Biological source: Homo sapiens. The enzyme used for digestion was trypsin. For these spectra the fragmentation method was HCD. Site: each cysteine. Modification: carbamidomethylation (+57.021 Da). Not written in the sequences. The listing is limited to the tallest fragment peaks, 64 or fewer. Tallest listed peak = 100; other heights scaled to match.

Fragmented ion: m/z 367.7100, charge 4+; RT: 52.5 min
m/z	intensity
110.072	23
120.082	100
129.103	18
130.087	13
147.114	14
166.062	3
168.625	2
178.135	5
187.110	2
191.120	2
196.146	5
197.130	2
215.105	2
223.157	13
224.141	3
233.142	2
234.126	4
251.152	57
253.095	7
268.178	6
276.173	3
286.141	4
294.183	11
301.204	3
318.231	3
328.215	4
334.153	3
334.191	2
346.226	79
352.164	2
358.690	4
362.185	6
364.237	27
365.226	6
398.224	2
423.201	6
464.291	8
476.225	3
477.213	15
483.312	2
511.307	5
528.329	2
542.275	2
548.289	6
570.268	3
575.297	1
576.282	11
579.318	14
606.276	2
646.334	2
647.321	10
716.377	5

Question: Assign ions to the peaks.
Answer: 147.114: y1+ +K; 294.183: y2+ +F; 464.291: y4+ +VA; 579.318: y5+ +D; 716.377: y6+ +H; 358.690: y6++; 251.152: b2+ +HL; 364.237: b3+ +I; 511.307: b4+ +F; 129.103: y1-H2O+; 130.087: y1-NH3+; 276.173: y2-H2O+; 233.142: b2-H2O+; 346.226: b3-H2O+; 223.157: a2+; 483.312: a4+; 187.110: internal DV-CO; 215.105: internal DV; 253.095: internal HD; 286.141: internal DVA; 352.164: internal HDV; 423.201: internal HDVA; 110.072: immonium H; 120.082: immonium F

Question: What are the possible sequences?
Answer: HLIFQLHDVAFK [99%]

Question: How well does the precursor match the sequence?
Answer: Theory gives m/z 367.7081; the error is then +5.1 ppm.